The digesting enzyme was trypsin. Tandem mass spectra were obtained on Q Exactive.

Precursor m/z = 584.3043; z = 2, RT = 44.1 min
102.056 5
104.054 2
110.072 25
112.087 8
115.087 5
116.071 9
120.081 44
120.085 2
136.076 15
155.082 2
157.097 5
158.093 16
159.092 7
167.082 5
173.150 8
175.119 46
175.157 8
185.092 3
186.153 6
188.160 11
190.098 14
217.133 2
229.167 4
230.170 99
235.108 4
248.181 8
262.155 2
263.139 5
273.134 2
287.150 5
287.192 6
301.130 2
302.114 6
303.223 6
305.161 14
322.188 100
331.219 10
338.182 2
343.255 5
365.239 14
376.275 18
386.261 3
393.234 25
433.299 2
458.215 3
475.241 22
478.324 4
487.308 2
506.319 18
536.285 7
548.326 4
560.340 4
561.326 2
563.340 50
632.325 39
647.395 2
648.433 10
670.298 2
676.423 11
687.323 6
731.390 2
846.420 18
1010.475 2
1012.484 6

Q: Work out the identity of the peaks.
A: imm(R-NH3) (112.09) | imm(F) (120.08) | y(1)-NH3 (158.09) | imm(W) (159.09) | y(1) (175.12) | cleaved tag (230.17) | a(1) (303.22) | y(2)-NH3 (305.16) | y(2) (322.19) | b(1) (331.22) | y(4) (536.29) | b(3) (632.33) | b(4) (731.39) | b(5) (846.42)

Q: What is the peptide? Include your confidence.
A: {"[TMT6plex]-TWDVDFR": "90%"}
Likely interfering peptide: [TMT6plex]-YLGLPSEGPFK[TMT6plex]PDHYR (4+, m/z 584.32): y(2) (338.18) | y(3) (475.24) | b(2) (506.32) | b(3) (563.34) | b(4) (676.42) | y(5) (687.32)